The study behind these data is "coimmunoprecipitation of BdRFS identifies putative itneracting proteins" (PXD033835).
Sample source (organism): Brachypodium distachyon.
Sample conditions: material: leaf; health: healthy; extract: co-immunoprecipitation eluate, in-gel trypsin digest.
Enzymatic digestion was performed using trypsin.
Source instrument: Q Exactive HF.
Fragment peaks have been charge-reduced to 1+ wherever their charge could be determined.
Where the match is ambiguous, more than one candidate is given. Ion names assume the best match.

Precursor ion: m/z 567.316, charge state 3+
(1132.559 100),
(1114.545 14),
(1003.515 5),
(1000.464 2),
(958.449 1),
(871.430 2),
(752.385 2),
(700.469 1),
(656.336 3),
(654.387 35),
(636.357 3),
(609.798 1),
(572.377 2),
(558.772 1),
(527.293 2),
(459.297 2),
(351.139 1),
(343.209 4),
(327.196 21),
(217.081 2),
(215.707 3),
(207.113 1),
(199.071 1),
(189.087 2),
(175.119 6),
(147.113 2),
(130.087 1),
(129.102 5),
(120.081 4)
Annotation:
- y1 +K, 147.113
- y4 +AQL, 459.297
- y5 +I, 572.377
- y6 +K, 700.469
- b4, 527.293
- b5 +E, 656.336
- b7 +TN, 871.430
- b8 +E, 1000.464
- y1-H2O, 129.102
- y1-NH3, 130.087
Rank 1: RLEQETNEKIAQLK
Probability: 90%
Lower-ranked matches: none in contention
Calculated monoisotopic mass: 1698.9264 Da
Explained intensity: 9%
Bonds covered: 7 of 13
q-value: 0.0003
Observed mass: 1698.926 Da